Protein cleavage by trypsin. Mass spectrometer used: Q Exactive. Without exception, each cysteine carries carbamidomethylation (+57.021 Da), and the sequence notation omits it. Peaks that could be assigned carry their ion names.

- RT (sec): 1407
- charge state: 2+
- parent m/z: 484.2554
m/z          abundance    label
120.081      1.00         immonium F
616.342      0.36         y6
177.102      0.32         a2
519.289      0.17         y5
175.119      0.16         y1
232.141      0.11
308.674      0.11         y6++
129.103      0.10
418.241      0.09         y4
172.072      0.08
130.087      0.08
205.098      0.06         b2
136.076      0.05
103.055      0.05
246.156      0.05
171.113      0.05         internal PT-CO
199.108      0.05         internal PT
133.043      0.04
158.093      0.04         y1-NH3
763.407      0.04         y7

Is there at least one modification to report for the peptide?
No, nothing to report.

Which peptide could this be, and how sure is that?
- GFFPTSGVR - 0.99

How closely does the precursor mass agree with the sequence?
By calculation the m/z is 484.2534, which means an error of +4.1 ppm.

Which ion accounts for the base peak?
mz=120.081; ion=immonium F; description=the immonium ion of phenylalanine

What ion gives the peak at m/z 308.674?
m/z 308.674 is assigned as y6++, that is, the last 6 residues (PTSGVR), charge 2+.